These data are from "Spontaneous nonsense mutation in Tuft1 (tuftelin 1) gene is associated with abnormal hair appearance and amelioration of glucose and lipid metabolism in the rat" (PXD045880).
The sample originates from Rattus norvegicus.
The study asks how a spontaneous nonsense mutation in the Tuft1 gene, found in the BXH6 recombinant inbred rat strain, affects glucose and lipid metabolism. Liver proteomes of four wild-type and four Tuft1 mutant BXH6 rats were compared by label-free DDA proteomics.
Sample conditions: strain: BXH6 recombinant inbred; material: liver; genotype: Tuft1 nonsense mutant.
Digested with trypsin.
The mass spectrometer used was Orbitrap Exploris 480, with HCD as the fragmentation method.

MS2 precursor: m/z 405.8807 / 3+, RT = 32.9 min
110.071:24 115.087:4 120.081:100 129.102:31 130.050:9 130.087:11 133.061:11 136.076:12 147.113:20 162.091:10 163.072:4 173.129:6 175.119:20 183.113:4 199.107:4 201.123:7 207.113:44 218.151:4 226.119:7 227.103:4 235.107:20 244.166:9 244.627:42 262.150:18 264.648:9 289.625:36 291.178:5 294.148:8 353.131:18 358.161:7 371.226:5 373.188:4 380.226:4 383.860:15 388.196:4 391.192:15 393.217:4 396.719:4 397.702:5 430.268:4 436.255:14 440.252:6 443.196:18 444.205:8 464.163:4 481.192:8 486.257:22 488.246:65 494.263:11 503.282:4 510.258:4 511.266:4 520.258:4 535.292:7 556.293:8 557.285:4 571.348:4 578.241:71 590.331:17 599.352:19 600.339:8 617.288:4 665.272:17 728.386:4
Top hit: KLEDLEPESR (confident)
Modified residues: none
Bond coverage: 7 of 9
Species: Rattus norvegicus
Observed mass: 1214.620 Da
Matched peaks: 175.119 (y1); 262.150 (y2); 391.192 (y3); 488.246 (y4); 244.627 (y4²⁺); 617.288 (y5); 371.226 (b3); 486.257 (b4); 728.386 (b6); 373.188 (y3-H2O); 358.161 (int. LED)